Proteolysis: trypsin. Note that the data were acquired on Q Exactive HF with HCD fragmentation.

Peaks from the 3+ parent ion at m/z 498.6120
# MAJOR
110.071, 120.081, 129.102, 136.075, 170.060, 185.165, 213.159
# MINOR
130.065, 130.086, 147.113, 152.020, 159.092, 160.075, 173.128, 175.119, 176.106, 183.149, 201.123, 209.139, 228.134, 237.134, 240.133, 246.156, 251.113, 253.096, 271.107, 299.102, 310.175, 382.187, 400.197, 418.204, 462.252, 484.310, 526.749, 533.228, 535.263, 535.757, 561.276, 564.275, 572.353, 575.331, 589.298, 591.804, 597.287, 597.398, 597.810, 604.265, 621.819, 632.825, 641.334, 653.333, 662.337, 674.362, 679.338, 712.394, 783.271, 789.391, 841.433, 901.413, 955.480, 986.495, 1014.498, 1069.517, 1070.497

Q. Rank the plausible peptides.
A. IVVLNNEHLGMVR
Confidence in the match: confident
Other contenders: none found

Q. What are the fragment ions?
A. 110.071 -> imm. H | 175.119 -> y1 | 185.165 -> a2 | 213.159 -> b2 | 462.252 -> y4 | 526.749 -> y9-NH3^2 | 535.263 -> y9^2 | 575.331 -> y5 | 591.804 -> y10^2 | 632.825 -> y11-NH3^2 | 641.334 -> y11^2 | 712.394 -> y6 | 841.433 -> y7 | 955.480 -> y8 | 1069.517 -> y9
Further peaks fit a co-eluting peptide: HVYVQKPLTHDIWEAR [z=4] - 237.134 -> b2 | 246.156 -> y2 | 400.197 -> b3 | 561.276 -> y4 | 674.362 -> y5 | 789.391 -> y6